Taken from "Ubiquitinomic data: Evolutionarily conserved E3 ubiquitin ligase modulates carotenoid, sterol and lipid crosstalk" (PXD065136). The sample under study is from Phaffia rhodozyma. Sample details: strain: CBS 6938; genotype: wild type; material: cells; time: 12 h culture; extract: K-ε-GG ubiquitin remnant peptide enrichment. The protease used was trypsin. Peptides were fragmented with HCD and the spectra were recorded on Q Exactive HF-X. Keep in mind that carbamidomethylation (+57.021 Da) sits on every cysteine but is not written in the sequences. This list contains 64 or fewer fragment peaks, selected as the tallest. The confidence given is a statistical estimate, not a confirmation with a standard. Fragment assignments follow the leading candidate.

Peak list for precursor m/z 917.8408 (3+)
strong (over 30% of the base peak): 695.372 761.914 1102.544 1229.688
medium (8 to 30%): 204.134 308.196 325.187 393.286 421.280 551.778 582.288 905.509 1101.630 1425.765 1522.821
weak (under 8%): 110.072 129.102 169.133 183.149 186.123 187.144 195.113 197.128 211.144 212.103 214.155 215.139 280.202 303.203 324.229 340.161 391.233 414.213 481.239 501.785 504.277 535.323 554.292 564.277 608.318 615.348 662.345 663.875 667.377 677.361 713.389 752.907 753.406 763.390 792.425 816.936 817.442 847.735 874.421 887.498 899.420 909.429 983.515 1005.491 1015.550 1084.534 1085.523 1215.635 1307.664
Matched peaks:
mz,ion
204.134,y_2 +GK
303.203,y_3 +V
504.277,y_5 +SN
662.345,y_7 +GT
763.390,y_8 +T
1005.491,y_10 +NQ
1102.544,y_11 +P
551.778,y_11(2+)
1215.635,y_12 +I
608.318,y_12(2+)
1425.765,y_14 +PI
713.389,y_14(2+)
1522.821,y_15 +P
761.914,y_15(2+)
215.139,b_2 +TI
582.288,b_5 +TEH
695.372,b_6 +I
792.425,b_7 +P
905.509,b_8 +L
501.785,b_9(2+) +P
1101.630,b_10 +V
1229.688,b_11 +Q
615.348,b_11(2+)
663.875,b_12(2+) +P
129.102,y_1-18
186.123,y_2-18
874.421,y_9-17
1084.534,y_11-18
1085.523,y_11-17
752.907,y_15-18(2+)
753.406,y_15-17(2+)
816.936,y_16-18(2+)
197.128,b_2-18
564.277,b_5-18
677.361,b_6-18
887.498,b_8-18
187.144,a_2
554.292,a_5
667.377,a_6
183.149,internal IP-28
195.113,internal PP
211.144,internal IP
212.103,internal PN
308.196,internal PLP
324.229,internal IPL
325.187,internal PVQ
340.161,internal PNQ
421.280,internal IPLP
481.239,internal ITEH
535.323,internal PLPVQ
110.072,immonium H
817.442,y_16-18(2+) M+1
ID: TITEHIPLPVQPPIIPNQTGTSNVGK
Reliability: 0.99
Other possibilities: none
Mods: none; Elemental formula: C123H203N33O38; Theoretical neutral mass: 2750.4967 Da; Intensity explained: 93%; Backbone bonds with an ion: 17 of 25; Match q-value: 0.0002; Protein: anthranilate synthase (A0A0F7SWV7); Organism: Phaffia rhodozyma; Neutral mass: 2750.501 Da; Order not shown by the fragments: T1-I2, T3-H5, P13-I14, N17-Q18, G20-T21, S22-N23, G25-K26